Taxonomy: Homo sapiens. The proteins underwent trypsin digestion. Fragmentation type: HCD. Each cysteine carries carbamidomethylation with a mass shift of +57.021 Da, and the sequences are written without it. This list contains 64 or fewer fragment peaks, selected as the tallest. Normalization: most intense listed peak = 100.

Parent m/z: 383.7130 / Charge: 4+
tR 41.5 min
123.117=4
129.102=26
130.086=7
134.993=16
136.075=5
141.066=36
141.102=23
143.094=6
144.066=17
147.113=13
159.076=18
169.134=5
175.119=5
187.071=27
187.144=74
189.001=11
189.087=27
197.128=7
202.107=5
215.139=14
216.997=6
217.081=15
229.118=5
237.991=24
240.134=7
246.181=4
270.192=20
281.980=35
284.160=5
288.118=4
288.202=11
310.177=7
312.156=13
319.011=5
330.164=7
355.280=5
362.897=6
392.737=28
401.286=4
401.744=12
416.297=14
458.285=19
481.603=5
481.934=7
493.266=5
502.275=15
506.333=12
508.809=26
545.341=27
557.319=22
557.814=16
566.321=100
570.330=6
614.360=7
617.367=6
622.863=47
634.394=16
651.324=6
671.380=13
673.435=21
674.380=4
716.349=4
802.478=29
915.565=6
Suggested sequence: ADTIDTIEKEIRK (prob. 99%)
Modifications: none | Organism: Homo sapiens
Matched peaks:
123.117=4 "unknown"
129.102=26 "y1-H2O"
130.086=7 "y1-NH3"
134.993=16 "unknown"
136.075=5 "unknown"
141.066=36 "unknown"
141.102=23 "unknown"
143.094=6 "unknown"
144.066=17 "unknown"
147.113=13 "y1"
159.076=18 "a2"
169.134=5 "unknown"
175.119=5 "unknown"
187.071=27 "b2"
187.144=74 "int(TI-CO)"
189.001=11 "unknown"
189.087=27 "int(DT-CO)"
197.128=7 "int(TI-H2O)"
202.107=5 "unknown"
215.139=14 "int(TI)"
216.997=6 "unknown"
217.081=15 "int(DT)"
229.118=5 "int(ID)"
237.991=24 "unknown"
240.134=7 "unknown"
246.181=4 "unknown"
270.192=20 "int(IR)"
281.980=35 "unknown"
284.160=5 "unknown"
288.118=4 "b3"
288.202=11 "unknown"
310.177=7 "unknown"
312.156=13 "int(DTI-H2O)"
319.011=5 "unknown"
330.164=7 "int(DTI)"
355.280=5 "unknown"
362.897=6 "unknown"
392.737=28 "y6-H2O 2+"
401.286=4 "unknown"
401.744=12 "y6 2+"
416.297=14 "y3"
458.285=19 "y7 2+"
481.603=5 "unknown"
481.934=7 "unknown"
493.266=5 "unknown"
502.275=15 "unknown"
506.333=12 "unknown"
508.809=26 "y8 2+"
545.341=27 "y4"
557.319=22 "y9-H2O 2+"
557.814=16 "y9-NH3 2+"
566.321=100 "y9 2+"
570.330=6 "unknown"
614.360=7 "unknown"
617.367=6 "unknown"
622.863=47 "y10 2+"
634.394=16 "unknown"
651.324=6 "unknown"
671.380=13 "unknown"
673.435=21 "y5"
674.380=4 "unknown"
716.349=4 "unknown"
802.478=29 "y6"
915.565=6 "y7"